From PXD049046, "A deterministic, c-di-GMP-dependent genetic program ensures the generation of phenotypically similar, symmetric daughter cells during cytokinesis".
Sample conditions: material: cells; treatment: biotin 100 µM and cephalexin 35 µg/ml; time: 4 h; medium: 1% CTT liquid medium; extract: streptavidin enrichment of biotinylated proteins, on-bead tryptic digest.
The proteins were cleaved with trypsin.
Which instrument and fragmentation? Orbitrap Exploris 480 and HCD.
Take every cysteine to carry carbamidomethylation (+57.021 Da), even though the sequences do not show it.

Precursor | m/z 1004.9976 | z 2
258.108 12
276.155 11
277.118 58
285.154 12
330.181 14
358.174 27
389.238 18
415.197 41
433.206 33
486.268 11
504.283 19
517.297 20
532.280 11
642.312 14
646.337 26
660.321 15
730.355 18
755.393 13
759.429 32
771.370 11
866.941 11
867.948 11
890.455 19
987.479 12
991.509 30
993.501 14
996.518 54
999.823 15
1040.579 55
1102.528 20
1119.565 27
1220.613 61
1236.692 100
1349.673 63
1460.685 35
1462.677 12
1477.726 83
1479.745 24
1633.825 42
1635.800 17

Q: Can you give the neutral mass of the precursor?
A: 2007.981 Da, which is the difference m/z − 1.00728 multiplied by 2.

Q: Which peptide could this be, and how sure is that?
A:
1. EFVGVQETQTMLEQLEK: 99%

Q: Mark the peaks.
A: internal-QE 258.108, y2+ 276.155, b2+ 277.118, internal-GVQ 285.154, b3-H2O+ 358.174, y3+ 389.238, b4-H2O+ 415.197, b4+ 433.206, a5+ 504.283, y4+ 517.297, b5+ 532.280, y5+ 646.337, y12-H2O++ 730.355, y6+ 759.429, b7-H2O+ 771.370, y15++ 866.941, y7+ 890.455, y8+ 991.509, y9-NH3+ 1102.528, y9+ 1119.565, y10+ 1220.613, y11+ 1349.673, y12-NH3+ 1460.685, y12+ 1477.726, y14+ 1633.825